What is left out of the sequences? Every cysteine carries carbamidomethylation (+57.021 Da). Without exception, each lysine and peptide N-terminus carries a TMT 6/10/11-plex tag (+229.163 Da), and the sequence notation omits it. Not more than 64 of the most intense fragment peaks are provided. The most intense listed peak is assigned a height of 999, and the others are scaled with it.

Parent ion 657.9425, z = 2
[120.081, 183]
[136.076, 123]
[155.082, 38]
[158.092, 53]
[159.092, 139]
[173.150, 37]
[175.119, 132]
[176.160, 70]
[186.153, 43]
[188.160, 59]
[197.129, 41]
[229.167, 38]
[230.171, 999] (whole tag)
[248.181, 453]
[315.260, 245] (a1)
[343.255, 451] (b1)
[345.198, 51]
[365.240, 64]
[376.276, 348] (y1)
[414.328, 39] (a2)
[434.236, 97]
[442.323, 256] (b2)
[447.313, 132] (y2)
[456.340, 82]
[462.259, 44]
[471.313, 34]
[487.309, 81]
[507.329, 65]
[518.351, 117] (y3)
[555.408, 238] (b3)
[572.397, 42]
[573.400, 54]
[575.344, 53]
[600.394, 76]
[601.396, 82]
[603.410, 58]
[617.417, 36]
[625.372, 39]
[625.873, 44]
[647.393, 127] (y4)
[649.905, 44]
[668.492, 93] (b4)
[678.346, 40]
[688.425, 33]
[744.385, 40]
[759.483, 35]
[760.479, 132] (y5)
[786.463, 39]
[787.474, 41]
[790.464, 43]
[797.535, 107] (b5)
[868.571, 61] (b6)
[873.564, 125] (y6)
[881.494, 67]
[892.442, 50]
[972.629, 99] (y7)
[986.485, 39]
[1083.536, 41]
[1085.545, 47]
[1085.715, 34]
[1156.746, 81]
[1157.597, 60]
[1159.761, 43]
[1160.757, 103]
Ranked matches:
#1 LVLIEAAK: 0.99
Modifications: only the fixed ones; Calculated mass: 1313.8688 Da; Explained intensity: 52%; Cleavages seen: 7 of 7; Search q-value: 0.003; Observed mass: 1313.870 Da

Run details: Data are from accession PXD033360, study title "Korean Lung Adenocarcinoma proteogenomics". The sample was prepared from Homo sapiens. Experimental condition: material: lung tissue; clinical group: never-smoker lung adenocarcinoma without EGFR or ALK alteration; extract: tryptic peptides, high-pH reversed-phase fraction, global proteome; fraction: 23. For digestion, trypsin was used. Instrument: Q Exactive (fragmentation by HCD).